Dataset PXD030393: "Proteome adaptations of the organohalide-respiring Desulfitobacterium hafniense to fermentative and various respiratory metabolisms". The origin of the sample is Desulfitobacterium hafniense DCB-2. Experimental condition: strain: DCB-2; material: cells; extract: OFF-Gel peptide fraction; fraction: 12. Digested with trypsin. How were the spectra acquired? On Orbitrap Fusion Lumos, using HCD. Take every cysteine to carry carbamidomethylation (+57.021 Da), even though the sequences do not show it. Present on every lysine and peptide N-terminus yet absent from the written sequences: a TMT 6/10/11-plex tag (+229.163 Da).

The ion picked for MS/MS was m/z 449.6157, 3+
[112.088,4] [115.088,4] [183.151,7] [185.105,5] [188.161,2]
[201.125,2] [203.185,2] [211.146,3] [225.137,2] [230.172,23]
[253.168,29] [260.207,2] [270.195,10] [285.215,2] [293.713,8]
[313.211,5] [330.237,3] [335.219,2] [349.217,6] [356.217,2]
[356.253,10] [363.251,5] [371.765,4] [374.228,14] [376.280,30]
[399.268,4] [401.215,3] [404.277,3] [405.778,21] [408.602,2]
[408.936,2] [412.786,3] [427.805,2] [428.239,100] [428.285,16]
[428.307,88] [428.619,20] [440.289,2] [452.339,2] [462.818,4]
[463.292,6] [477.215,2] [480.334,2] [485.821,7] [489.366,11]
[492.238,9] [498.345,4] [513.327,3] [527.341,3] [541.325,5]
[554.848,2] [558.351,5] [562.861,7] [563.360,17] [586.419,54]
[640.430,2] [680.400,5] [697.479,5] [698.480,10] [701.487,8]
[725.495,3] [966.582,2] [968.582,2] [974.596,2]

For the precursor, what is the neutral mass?
Result 1345.825 Da; calc: (m/z − 1.00728) × 3.

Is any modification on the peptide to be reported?
The answer is yes: oxidation on M1.

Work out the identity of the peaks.
mz,ion
112.088,Imm-R-NH3
230.172,intact tag
293.713,y3²⁺
349.217,a1
363.251,y4-NH3²⁺
371.765,y4²⁺
376.280,y1
428.239,b2-CH4SO
428.285,precursor-CH4SO³⁺
428.307,y5²⁺
428.619,precursor-CH4SO³⁺ M+1
480.334,IRPI internal
485.821,y6²⁺
489.366,y2
492.238,b2
541.325,b3-CH4SO
586.419,y3
725.495,y4-NH3

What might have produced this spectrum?
#1 M(+15.99)DIRPIK (99%)

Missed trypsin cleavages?
Count: 0.